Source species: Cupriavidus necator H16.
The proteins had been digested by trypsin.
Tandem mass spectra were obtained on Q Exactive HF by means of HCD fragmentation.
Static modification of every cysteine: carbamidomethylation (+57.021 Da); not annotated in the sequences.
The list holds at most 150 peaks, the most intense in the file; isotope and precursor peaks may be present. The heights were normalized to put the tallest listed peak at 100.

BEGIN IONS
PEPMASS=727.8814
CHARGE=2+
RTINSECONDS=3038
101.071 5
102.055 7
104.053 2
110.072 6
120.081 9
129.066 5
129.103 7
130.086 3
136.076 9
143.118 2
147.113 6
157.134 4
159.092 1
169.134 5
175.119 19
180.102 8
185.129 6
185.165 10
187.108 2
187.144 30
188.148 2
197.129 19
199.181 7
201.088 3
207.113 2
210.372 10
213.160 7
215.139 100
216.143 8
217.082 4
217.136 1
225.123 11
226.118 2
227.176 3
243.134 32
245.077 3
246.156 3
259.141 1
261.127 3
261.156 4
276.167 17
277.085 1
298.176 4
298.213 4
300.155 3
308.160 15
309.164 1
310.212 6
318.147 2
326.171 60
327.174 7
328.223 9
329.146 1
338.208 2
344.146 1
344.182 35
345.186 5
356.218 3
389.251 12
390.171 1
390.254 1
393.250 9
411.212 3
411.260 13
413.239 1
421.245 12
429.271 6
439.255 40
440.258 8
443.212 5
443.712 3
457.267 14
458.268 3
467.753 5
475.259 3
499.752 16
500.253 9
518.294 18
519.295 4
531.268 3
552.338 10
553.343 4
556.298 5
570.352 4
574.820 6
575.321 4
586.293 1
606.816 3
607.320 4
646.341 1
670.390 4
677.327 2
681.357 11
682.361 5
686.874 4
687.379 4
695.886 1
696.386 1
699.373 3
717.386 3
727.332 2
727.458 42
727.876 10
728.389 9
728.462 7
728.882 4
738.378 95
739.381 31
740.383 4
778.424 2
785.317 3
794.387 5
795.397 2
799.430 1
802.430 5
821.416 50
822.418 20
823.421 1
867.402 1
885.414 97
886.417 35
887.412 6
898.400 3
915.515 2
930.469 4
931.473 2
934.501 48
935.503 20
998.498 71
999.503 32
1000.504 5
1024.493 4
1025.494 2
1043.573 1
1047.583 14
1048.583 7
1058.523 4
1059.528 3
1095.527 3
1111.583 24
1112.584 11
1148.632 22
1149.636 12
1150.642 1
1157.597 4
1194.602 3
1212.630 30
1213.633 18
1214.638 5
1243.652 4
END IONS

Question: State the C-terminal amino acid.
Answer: R (arginine).

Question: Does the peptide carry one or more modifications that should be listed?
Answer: Yes, as follows: oxidation on M6.

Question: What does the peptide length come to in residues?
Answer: It contains 12 residues.

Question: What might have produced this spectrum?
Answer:
#1 EITLLM(+15.99)GYEITR 99%

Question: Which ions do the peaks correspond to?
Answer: a1 102.055 | immonium M 104.053 | immonium Y 136.076 | y1 175.119 | int. LL-CO 199.181 | a2 215.139 | a2 M+1 216.143 | b2-H2O 225.123 | int. LL 227.176 | b2 243.134 | y2-NH3 259.141 | int. LM(+15.99) 261.127 | y2 276.167 | int. ITL-H2O 310.212 | int. LM(+15.99)G 318.147 | b3-H2O 326.171 | b3-H2O M+1 327.174 | int. ITL 328.223 | b3 344.182 | b3 M+1 345.186 | y3 389.251 | y3 M+1 390.254 | y7-CH4SO^2 411.212 | a4 429.271 | b4-H2O 439.255 | b4-H2O M+1 440.258 | y7^2 443.212 | y7^2 M+1 443.712 | b4 457.267 | b4 M+1 458.268 | y8-CH4SO^2 467.753 | int. TLLM(+15.99) 475.259 | y8^2 499.752 | y8^2 M+1 500.253 | y4 518.294 | y4 M+1 519.295 | b5-H2O 552.338 | b5-H2O M+1 553.343 | y9^2 556.298 | b5 570.352 | y10-CH4SO^2 574.820 | y10-CH4SO^2 M+1 575.321 | y10^2 606.816 | y10^2 M+1 607.320 | y5 681.357 | y5 M+1 682.361 | p-CH4SO^2 695.886 | p-CH4SO^2 M+1 696.386 | b6-H2O 699.373 | b6 717.386 | y6 738.378 | y6 M+1 739.381 | y6 M+2 740.383 | y7-CH4SO 821.416 | y7-CH4SO M+1 822.418 | y7-CH4SO M+2 823.421 | y7-H2O 867.402 | y7 885.414 | y7 M+1 886.417 | y8-CH4SO 934.501 | y8-CH4SO M+1 935.503 | y8 998.498 | y8 M+1 999.503 | y8 M+2 1000.504 | y9-CH4SO 1047.583 | y9-CH4SO M+1 1048.583 | y9 1111.583 | y9 M+1 1112.584 | y10-CH4SO 1148.632 | y10-CH4SO M+1 1149.636 | y10-CH4SO M+2 1150.642 | y10 1212.630 | y10 M+1 1213.633 | y10 M+2 1214.638

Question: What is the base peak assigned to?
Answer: The peak at m/z 215.139 comes from a2, that is, the first 2 residues (EI), charge 1+, minus CO.

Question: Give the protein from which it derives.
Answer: Uracil phosphoribosyltransferase (upp, Q0KD57), residues 41 to 52.

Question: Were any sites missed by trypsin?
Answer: Count: 0.